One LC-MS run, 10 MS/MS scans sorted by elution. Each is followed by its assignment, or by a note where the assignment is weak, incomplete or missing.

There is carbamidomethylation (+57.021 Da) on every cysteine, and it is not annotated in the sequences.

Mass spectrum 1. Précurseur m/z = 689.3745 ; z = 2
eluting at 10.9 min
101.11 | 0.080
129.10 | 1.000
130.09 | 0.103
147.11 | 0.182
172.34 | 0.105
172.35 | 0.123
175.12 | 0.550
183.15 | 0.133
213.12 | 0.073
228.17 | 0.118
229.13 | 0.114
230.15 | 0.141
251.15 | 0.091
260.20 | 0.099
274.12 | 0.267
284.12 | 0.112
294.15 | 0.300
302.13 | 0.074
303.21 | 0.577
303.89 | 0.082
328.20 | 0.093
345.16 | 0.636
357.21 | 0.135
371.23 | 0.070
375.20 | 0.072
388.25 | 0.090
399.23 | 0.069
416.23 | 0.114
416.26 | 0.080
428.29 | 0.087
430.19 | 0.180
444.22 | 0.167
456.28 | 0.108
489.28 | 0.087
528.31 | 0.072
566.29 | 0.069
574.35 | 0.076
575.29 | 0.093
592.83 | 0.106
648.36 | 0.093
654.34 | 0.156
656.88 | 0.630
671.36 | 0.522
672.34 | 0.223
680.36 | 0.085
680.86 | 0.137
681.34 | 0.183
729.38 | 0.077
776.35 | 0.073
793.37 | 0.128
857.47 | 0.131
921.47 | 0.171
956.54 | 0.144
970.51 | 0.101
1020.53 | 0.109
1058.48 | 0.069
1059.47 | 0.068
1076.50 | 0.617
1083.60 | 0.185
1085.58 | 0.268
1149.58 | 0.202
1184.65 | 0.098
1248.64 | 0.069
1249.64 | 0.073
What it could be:
1) KVEVKQEEIM[Oxidation]K via the M+1 peak: 90%
Mods: oxidation on M10
Explained intensity: 44%
Bonds covered: 8 of 10
What each peak is: a1 (101.11), y1-H2O (129.10), y1-NH3 (130.09), y1 (147.11), b2 (228.17), y2-CH4SO (230.15), y2 (294.15), b3 (357.21), a4 (428.29), b4 (456.28), y9-H2O²⁺ (566.29), y9²⁺ (575.29), prec-CH4SO²⁺ (656.88), prec-NH3²⁺ (680.36), y6-CH4SO (729.38), y6-NH3 (776.35), y6 (793.37), y7-CH4SO (857.47), y7 (921.47), y8-CH4SO (956.54), b8 (970.51), y8 (1020.53), b9 (1083.60), y9-CH4SO (1085.58), y9 (1149.58), y10-CH4SO (1184.65), y10 (1248.64), y10 13C (1249.64)

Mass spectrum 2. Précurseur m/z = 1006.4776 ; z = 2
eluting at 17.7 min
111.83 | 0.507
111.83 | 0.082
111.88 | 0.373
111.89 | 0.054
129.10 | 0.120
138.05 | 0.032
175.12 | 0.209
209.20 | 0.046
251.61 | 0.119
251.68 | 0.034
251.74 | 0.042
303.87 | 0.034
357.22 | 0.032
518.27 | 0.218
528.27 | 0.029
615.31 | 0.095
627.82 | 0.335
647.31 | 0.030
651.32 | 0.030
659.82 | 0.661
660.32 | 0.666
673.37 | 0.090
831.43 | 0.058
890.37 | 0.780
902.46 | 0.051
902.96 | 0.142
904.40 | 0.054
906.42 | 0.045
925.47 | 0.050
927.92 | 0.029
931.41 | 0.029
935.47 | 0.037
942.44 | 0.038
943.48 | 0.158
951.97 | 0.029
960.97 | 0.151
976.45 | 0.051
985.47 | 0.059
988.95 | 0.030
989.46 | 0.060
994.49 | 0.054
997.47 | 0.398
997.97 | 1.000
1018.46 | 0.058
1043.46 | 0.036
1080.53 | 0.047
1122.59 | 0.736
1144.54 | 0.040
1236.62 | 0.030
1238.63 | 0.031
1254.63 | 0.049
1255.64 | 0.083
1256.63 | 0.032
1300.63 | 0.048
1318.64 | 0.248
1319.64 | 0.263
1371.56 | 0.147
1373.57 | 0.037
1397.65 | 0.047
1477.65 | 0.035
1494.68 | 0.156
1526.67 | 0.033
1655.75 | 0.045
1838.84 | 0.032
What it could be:
1) ISREECDKYALQ[Deamidated]SQQR: 99%
Mods: deamidation on Q12
Explained intensity: 43%
Bonds covered: 10 of 15
What each peak is: y1 (175.12), b3 (357.22), y4 (518.27), b5 (615.31), y5 (647.31), y7 (831.43), b7 (890.37), y14²⁺ (906.42), y8 (994.49), prec-H2O²⁺ (997.47), prec-NH3²⁺ (997.97), b8 (1018.46), y9 (1122.59), y11 (1397.65), b12-NH3 (1477.65), b12 (1494.68), y12 (1526.67), y13 (1655.75)

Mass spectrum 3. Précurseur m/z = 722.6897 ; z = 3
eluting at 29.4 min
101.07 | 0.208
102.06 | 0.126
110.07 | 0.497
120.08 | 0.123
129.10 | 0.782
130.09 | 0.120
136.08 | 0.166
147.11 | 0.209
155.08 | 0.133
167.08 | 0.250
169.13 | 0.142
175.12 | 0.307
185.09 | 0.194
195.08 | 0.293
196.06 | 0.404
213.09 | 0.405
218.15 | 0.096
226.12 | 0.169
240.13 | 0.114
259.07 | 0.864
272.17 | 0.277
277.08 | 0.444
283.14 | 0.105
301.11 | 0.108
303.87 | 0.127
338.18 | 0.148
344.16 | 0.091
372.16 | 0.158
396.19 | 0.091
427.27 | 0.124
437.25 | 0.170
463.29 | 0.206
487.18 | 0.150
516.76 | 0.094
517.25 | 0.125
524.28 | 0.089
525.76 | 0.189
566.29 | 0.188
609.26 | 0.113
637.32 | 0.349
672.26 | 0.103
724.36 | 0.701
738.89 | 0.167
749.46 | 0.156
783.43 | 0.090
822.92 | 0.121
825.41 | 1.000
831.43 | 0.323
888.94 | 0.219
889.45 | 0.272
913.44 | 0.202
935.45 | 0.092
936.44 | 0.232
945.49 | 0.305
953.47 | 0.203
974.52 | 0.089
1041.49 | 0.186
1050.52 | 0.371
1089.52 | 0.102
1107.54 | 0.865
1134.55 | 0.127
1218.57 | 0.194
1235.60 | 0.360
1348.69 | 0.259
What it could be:
1) EM[Oxidation]LN[Deamidated]GQKLQGPQTSAEVYR: 99%
Mods: oxidation on M2 and deamidation on N4
Explained intensity: 68%
Bonds covered: 16 of 18
What each peak is: imm Q (101.07), a1 (102.06), imm Y (136.08), GP internal (155.08), y1 (175.12), b2-CH4SO (213.09), PQ internal (226.12), b2-H2O (259.07), b2 (277.08), QGP internal (283.14), N[Deamidated]GQ internal (301.11), y2 (338.18), b3-H2O (372.16), GQKL internal (427.27), y3 (437.25), b4-H2O (487.18), y9-H2O²⁺ (516.76), y9-NH3²⁺ (517.25), y9²⁺ (525.76), y4 (566.29), y5 (637.32), b6-H2O (672.26), y6 (724.36), y13²⁺ (738.89), y15-NH3²⁺ (822.92), y7 (825.41), y15²⁺ (831.43), y16²⁺ (888.94), b8-H2O (913.44), y8-H2O (935.45), y8-NH3 (936.44), y17²⁺ (945.49), y8 (953.47), b9-H2O (1041.49), y9 (1050.52), y10-H2O (1089.52), y10 (1107.54), y11-NH3 (1218.57), y11 (1235.60), y12 (1348.69)

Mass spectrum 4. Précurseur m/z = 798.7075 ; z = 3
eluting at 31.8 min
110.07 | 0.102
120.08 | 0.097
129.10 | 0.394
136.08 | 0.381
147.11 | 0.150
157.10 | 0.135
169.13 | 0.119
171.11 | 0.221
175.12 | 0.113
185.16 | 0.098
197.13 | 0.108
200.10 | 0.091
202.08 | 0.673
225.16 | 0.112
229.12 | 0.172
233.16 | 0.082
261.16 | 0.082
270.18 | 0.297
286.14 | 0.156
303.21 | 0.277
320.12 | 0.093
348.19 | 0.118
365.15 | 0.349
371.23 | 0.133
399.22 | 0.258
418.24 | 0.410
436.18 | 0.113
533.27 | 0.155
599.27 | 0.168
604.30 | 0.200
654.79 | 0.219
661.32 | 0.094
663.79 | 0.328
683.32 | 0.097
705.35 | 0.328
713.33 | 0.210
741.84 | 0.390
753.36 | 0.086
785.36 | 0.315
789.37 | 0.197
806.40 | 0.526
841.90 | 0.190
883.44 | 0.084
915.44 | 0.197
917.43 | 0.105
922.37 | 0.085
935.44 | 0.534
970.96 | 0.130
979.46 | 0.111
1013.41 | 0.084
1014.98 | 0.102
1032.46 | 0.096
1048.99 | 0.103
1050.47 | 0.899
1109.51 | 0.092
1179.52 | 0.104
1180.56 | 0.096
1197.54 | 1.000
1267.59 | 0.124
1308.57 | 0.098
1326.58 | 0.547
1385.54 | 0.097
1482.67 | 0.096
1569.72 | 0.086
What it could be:
1) SNYAQFISNTSASNADKM[Oxidation]VSNK via the M+1 peak: 99%
Mods: oxidation on M18
Explained intensity: 32%
Bonds covered: 12 of 21
What each peak is: imm F (120.08), y1-H2O (129.10), imm Y (136.08), y1 (147.11), b2 (202.08), y2 (261.16), y3 (348.19), b3 (365.15), b4 (436.18), y14²⁺ (741.84), y15-CH4SO²⁺ (753.36), y15²⁺ (785.36), y16²⁺ (841.90), y17-CH4SO²⁺ (883.44), y17²⁺ (915.44), y18-NH3²⁺ (970.96), y18²⁺ (979.46), y19²⁺ (1014.98), y11 (1180.56), y12 (1267.59), y14 (1482.67), y15 (1569.72)

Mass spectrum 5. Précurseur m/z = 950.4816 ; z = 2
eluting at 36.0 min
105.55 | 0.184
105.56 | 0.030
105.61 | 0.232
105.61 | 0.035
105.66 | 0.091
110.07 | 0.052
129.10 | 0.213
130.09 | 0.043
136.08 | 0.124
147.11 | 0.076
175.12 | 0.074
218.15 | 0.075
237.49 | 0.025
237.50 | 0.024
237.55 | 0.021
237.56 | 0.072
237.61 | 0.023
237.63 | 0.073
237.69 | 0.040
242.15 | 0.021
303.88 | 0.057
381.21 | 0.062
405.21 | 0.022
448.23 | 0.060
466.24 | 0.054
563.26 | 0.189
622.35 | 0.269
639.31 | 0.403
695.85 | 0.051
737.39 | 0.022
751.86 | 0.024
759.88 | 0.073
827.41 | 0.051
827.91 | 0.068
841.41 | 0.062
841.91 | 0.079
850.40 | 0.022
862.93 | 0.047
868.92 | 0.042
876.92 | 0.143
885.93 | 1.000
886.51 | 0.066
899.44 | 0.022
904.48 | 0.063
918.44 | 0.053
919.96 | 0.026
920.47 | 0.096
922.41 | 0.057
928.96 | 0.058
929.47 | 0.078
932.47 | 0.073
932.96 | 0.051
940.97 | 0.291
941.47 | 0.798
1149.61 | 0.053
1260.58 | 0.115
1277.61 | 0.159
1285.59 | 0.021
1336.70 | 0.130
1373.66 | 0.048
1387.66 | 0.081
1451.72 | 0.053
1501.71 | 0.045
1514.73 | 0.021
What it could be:
1) GAYRDCLGRLDLQYAK via the M+1 peak: 99%
Mods: only the fixed ones
Explained intensity: 53%
Bonds covered: 8 of 15
What each peak is: y1-H2O (129.10), y1-NH3 (130.09), imm Y (136.08), y1 (147.11), y2 (218.15), LQ internal (242.15), y3 (381.21), LQY internal (405.21), b4 (448.23), b5 (563.26), y5 (622.35), b11²⁺ (639.31), b12²⁺ (695.85), y6 (737.39), b13²⁺ (759.88), b14²⁺ (841.41), b14²⁺ 13C (841.91), b15²⁺ (876.92), prec-H2O²⁺ (940.97), prec-NH3²⁺ (941.47), b11-NH3 (1260.58), b11 (1277.61), y11 (1336.70), b12-NH3 (1373.66), y12 (1451.72), b13-NH3 (1501.71)

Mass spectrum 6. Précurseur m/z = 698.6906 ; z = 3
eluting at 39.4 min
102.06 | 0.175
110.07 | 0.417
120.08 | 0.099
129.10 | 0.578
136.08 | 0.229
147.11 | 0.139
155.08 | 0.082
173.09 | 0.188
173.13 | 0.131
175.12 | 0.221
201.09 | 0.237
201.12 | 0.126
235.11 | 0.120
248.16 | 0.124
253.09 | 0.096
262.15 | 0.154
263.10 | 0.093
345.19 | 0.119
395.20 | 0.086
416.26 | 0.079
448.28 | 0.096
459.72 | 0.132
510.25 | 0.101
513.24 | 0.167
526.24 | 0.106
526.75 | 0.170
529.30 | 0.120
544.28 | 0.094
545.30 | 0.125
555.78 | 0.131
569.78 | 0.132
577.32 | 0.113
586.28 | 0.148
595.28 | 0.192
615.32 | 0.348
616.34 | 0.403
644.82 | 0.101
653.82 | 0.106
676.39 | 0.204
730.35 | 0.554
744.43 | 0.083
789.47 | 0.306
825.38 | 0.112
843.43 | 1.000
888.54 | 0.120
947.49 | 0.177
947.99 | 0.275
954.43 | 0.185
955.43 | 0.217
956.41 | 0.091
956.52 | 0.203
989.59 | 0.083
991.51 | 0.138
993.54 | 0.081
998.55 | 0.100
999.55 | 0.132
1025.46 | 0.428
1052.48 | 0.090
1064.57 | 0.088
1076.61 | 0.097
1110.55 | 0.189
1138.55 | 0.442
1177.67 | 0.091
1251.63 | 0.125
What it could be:
1) AEAGARPEENLILDAQAT[Dehydrated]SR: 85%
2) AEAGARPEENLILDAQATS[Dehydrated]R: 5%
Mods: dehydration on T18
Explained intensity: 42%
Bonds covered: 10 of 19
What each peak is (first sequence): imm E (102.06), a2 (173.09), y1 (175.12), b2 (201.09), y2 (262.15), y3 (345.19), b10²⁺ (513.24), y5 (544.28), b11²⁺ (569.78), y6 (615.32), y7 (730.35), y8 (843.43), y18²⁺ (947.49), y18²⁺ 13C (947.99), b10 (1025.46), a11 (1110.55), b11 (1138.55), b12 (1251.63)

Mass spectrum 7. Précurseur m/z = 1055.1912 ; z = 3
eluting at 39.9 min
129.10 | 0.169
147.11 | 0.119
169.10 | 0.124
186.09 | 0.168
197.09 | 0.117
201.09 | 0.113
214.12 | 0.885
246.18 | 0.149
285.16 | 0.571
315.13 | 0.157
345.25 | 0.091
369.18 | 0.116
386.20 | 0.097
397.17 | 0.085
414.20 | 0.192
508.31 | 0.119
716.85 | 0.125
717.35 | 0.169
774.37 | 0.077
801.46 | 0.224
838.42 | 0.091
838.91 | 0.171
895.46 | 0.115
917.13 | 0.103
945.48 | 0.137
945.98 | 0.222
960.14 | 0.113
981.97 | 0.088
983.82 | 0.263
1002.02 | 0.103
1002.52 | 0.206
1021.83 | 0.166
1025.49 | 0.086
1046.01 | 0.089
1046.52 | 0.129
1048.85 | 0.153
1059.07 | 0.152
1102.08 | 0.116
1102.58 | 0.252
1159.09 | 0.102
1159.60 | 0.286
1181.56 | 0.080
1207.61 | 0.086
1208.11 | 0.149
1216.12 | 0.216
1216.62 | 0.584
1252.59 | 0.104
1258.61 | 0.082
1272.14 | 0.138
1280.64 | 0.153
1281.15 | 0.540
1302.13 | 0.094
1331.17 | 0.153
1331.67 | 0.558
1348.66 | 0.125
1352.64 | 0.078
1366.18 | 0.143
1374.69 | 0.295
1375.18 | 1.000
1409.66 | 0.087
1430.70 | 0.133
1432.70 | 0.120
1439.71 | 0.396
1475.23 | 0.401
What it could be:
1) VNAESTENNSLLTIKDACREDVGHYVVK via the M+2 peak: 75%
2) VNAESTEN[Deamidated]NSLLTIKDACREDVGHYVVK via the M+1 peak: 10%
3) VNAESTENN[Deamidated]SLLTIKDACREDVGHYVVK via the M+1 peak: 10%
What each peak is (first sequence): y1-H2O (129.10), y1 (147.11), b2-NH3 (197.09), b2 (214.12), y2 (246.18), b3 (285.16), NAE internal (315.13), y3 (345.25), a4 (386.20), b4-NH3 (397.17), b4 (414.20), y4 (508.31), y12²⁺ (716.85), y12²⁺ 13C (717.35), y13²⁺ (774.37), y7 (801.46), y14²⁺ (838.42), y14²⁺ 13C (838.91), y16²⁺ (945.48), y16²⁺ 13C (945.98), y17²⁺ (1002.02), y17²⁺ 13C (1002.52), prec-NH3³⁺ (1048.85), y19²⁺ (1102.08), y19²⁺ 13C (1102.58), y20²⁺ (1159.09), y21-NH3²⁺ (1207.61), y21-NH3²⁺ 13C (1208.11), y21²⁺ (1216.12), y21²⁺ 13C (1216.62), y22-NH3²⁺ (1272.14), y22²⁺ (1280.64), y22²⁺ 13C (1281.15), y23²⁺ (1331.17), y23²⁺ 13C (1331.67), y24-NH3²⁺ (1366.18), y24²⁺ (1374.69), y24²⁺ 13C (1375.18), y25-NH3²⁺ (1430.70), y12 (1432.70)

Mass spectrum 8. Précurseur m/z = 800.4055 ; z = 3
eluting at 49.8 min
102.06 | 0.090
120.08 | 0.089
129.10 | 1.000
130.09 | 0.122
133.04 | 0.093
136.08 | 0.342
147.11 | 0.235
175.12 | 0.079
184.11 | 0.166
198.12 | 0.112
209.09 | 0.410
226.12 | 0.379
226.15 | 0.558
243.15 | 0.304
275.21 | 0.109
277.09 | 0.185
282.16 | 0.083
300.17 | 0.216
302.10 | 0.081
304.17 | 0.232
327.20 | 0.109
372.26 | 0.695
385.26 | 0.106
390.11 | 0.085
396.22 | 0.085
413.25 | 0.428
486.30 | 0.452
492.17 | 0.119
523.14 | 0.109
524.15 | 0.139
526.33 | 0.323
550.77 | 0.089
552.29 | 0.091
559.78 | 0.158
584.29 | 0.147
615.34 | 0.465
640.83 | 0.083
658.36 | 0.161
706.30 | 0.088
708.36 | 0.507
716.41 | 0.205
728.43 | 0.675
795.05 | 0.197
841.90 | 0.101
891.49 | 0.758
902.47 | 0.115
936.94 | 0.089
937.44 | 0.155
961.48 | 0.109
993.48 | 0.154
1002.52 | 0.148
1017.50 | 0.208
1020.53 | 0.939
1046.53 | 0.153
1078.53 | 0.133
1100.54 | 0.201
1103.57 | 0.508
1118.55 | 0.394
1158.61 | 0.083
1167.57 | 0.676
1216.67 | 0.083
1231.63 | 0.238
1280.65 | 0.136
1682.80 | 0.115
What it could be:
1) NKGITWGEETLM[Oxidation]EYLENPKK via the M+3 peak: 99%
Mods: oxidation on M12
Explained intensity: 64%
Bonds covered: 13 of 19
What each peak is: imm E (102.06), y1-H2O (129.10), y1-NH3 (130.09), imm Y (136.08), y1 (147.11), b4-H2O²⁺ (198.12), b2-NH3 (226.12), PK internal (226.15), b2 (243.15), y2 (275.21), M[Oxidation]E internal (277.09), b3-H2O (282.16), b3 (300.17), y3 (372.26), a4 (385.26), b4-NH3 (396.22), b4 (413.25), y4 (486.30), y9-CH4SO²⁺ (552.29), y9²⁺ (584.29), y5 (615.34), y10²⁺ (640.83), y6 (728.43), y7 (891.49), y8-H2O (1002.52), y8 (1020.53), y9-CH4SO (1103.57), y9 (1167.57), y10 (1280.65)

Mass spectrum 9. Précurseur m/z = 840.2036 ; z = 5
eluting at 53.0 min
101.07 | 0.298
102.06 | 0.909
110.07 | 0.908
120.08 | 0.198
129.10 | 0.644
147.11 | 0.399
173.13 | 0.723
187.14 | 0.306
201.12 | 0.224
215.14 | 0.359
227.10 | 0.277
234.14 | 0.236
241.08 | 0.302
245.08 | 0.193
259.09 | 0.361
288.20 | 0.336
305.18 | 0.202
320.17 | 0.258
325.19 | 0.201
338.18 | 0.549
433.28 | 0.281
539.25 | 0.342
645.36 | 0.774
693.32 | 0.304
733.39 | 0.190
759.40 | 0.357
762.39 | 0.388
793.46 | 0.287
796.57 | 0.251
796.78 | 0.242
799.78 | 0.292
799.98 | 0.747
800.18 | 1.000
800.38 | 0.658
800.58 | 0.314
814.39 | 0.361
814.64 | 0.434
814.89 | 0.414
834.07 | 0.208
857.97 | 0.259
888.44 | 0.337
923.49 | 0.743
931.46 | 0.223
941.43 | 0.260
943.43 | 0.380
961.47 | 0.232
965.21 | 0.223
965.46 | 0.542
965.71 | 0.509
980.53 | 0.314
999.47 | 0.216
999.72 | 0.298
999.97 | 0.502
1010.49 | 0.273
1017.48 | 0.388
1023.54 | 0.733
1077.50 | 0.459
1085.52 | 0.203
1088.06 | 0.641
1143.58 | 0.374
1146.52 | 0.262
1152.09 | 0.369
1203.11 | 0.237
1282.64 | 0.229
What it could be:
1) SIHSFMTHPEFAIEEELPRTPLLDEEEEENPDKASK via the M+2 peak: 90%
Mods: none
Explained intensity: 49%
Bonds covered: 15 of 35
What each peak is: imm E (102.06), imm H (110.07), imm F (120.08), y1-H2O (129.10), y1 (147.11), a2 (173.13), b2 (201.12), y2 (234.14), y3 (305.18), b3-H2O (320.17), b3 (338.18), y4 (433.28), y6 (645.36), b12²⁺ (693.32), y7 (759.40), y34⁵⁺ (799.78), y34⁵⁺ 13C (799.98), y34⁵⁺ 13C2 (800.18), y34⁵⁺ 13C3 (800.38), y8 (888.44), b8 (941.43), b16²⁺ (943.43), y9-H2O (999.47), b17²⁺ (999.97), y9 (1017.48), y28³⁺ (1085.52), y10 (1146.52)

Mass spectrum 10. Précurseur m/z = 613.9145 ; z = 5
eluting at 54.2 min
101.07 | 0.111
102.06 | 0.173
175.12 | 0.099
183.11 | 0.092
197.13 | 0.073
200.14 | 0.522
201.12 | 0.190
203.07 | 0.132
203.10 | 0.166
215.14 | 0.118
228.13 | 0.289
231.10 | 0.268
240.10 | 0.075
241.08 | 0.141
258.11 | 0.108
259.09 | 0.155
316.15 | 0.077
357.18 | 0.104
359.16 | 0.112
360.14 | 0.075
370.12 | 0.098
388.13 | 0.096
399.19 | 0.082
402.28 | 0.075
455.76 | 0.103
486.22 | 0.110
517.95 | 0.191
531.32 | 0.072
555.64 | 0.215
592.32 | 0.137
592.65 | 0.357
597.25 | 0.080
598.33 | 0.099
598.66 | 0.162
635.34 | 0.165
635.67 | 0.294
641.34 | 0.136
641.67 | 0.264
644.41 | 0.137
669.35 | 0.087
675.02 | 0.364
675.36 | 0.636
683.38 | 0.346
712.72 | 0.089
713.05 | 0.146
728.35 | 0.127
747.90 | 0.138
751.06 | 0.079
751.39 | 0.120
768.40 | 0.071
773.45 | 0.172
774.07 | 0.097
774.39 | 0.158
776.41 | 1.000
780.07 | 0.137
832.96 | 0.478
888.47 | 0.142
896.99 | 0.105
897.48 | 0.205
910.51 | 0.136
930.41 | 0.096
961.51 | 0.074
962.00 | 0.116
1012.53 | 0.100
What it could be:
1) NLQ[Deamidated]EEISDLTEQLGEGGKNVHELEKVR: 80%
2) N[Deamidated]LQEEISDLTEQLGEGGKNVHELEKVR: 15%
What each peak is (first sequence): imm Q (101.07), imm E (102.06), y1 (175.12), IS-H2O internal (183.11), LT-H2O internal (197.13), a2 (200.14), IS internal (201.12), SD internal (203.07), TE-CO internal (203.10), LT internal (215.14), b2 (228.13), TE internal (231.10), EQ-H2O internal (240.10), Q[Deamidated]E-H2O internal (241.08), EQ internal (258.11), Q[Deamidated]E internal (259.09), ISD internal (316.15), b3 (357.18), TEQ internal (359.16), Q[Deamidated]EE-H2O internal (370.12), Q[Deamidated]EE internal (388.13), y3 (402.28), y7²⁺ (455.76), b4 (486.22), y14³⁺ (517.95), y4 (531.32), y15³⁺ (555.64), b5-H2O (597.25), y16³⁺ (598.33), y16³⁺ 13C (598.66), y17³⁺ (641.34), y17³⁺ 13C (641.67), y5 (644.41), y18³⁺ (675.02), y18³⁺ 13C (675.36), y12²⁺ (683.38), y19³⁺ (712.72), y19³⁺ 13C (713.05), b6 (728.35), y13²⁺ (747.90), y20³⁺ (751.06), y20³⁺ 13C (751.39), y6 (773.45), y14²⁺ (776.41), y21³⁺ (780.07), y15²⁺ (832.96), y16-NH3²⁺ (888.47), y16²⁺ (896.99), y16²⁺ 13C (897.48), y7 (910.51), b8 (930.41), y17²⁺ (961.51), y17²⁺ 13C (962.00)

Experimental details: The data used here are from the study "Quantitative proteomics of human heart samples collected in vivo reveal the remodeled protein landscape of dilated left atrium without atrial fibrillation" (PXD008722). The sample originates from Homo sapiens. Sample conditions: material: right atrium biopsy; clinical group: mitral valve regurgitation; fraction: 11. Enzymatic digestion was performed using trypsin. Fragmentation was carried out by HCD, with Q Exactive as the instrument.